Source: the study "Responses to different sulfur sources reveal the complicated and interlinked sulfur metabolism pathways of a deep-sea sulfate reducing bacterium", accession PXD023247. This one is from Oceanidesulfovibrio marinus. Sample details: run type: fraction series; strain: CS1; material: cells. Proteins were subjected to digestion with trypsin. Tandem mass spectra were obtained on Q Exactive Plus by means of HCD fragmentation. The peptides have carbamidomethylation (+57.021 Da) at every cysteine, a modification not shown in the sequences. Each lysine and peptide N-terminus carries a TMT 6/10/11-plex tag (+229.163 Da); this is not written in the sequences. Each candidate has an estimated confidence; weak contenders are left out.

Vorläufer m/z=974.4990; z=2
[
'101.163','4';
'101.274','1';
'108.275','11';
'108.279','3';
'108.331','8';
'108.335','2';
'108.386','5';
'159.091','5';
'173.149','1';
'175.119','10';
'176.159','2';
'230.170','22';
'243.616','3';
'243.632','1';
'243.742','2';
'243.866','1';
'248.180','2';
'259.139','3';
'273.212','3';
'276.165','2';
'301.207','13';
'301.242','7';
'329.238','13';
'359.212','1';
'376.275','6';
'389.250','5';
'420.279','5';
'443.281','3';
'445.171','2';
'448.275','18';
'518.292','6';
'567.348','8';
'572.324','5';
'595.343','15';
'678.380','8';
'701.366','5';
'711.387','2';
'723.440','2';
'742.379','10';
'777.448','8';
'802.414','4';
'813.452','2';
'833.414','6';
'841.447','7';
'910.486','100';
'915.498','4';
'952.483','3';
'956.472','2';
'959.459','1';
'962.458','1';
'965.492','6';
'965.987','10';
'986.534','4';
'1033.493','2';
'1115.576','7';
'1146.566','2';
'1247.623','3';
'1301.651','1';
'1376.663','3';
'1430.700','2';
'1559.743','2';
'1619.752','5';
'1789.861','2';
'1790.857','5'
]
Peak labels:
tag ion	230.170
b1	329.238
y1	175.119
precursor-NH3++	965.987
b8	1115.576
a1	301.242
y4	518.292
y6	833.414
precursor-H2O++	965.492
b3	572.324
y3	389.250
W immonium	159.091
y13	1619.752
b4	701.366
b6	915.498
b7	986.534
b5	802.414
b2	443.281
y10	1247.623
y11	1376.663
y2-NH3	259.139
y8	1033.493
b11	1559.743
b10	1430.700
y2	276.165
internal-EWE	445.171
y9	1146.566
b9	1301.651
y7	962.458
Best match: VNEETLAEWEEITR
Assignment confidence: firm
Modified residues: only the fixed ones | Calculated monoisotopic mass: 1946.9788 Da | Precursor error: +2.4 ppm | Share of listed intensity explained: 35% | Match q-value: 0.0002 | Source protein: Transcriptional regulator (DQK91_07960, A0A6P1ZH72) | Position in protein: 73-86 | Order not shown by the fragments: none